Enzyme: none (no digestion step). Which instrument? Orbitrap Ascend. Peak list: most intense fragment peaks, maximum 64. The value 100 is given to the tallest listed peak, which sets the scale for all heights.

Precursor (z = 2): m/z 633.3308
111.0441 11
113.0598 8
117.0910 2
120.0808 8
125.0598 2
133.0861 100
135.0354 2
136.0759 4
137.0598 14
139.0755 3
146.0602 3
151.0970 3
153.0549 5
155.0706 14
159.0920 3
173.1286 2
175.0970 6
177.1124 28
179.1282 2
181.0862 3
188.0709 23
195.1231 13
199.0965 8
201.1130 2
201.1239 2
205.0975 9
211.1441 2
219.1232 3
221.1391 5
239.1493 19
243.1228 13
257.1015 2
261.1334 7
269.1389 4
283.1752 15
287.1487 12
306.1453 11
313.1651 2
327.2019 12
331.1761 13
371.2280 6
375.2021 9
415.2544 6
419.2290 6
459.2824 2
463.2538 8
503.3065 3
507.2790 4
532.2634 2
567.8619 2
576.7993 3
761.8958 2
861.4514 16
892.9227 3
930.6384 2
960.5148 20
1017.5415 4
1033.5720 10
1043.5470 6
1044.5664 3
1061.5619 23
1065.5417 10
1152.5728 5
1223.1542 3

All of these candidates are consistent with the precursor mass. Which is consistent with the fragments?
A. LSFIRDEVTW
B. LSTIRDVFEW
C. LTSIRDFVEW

A

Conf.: 0.98
Fragment annotation: 205.0975 -> y1, 306.1453 -> y2, 1065.5417 -> y8, 1152.5728 -> y9, 576.7993 -> y9²⁺, 201.1239 -> b2, 861.4514 -> b7, 960.5148 -> b8, 1061.5619 -> b9, 1043.5470 -> b9-H2O, 173.1286 -> a2, 1033.5720 -> a9, 120.0808 -> F immonium, 159.0920 -> W immonium